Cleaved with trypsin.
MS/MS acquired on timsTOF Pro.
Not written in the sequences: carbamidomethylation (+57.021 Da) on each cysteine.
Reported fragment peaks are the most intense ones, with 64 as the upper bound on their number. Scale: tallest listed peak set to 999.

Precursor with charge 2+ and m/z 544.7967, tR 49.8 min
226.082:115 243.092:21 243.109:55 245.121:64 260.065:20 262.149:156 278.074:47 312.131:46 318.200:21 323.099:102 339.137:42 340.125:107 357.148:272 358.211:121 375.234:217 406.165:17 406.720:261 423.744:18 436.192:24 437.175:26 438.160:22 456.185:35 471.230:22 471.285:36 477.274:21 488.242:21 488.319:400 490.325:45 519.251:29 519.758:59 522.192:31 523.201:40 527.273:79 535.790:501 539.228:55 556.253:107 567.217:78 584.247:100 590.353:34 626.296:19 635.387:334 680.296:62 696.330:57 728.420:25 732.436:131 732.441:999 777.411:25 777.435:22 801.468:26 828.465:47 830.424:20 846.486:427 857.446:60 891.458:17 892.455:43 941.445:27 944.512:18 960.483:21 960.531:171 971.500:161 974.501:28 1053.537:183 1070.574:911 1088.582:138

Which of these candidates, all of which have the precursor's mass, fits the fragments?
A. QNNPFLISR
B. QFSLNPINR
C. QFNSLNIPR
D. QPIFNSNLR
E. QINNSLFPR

The answer is A, QNNPFLISR. Match counts for b and y ions: 11 for A, 1 for B, 1 for C, 1 for D and 1 for E.

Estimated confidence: 99%
Peak identities: 226.082 is b2-NH3, 243.109 is b2, 245.121 is y2-NH3, 262.149 is y2, 318.200 is y5²⁺, 339.137 is b3-H2O, 340.125 is b3-NH3, 357.148 is b3, 358.211 is y3-NH3, 375.234 is y3, 423.744 is y7²⁺, 436.192 is b4-H2O, 437.175 is b4-NH3, 471.285 is y4-NH3, 488.319 is y4, 535.790 is precursor-H2O²⁺, 584.247 is b5-NH3, 635.387 is y5, 732.441 is y6, 828.465 is y7-H2O, 846.486 is y7, 960.531 is y8, 1088.582 is precursor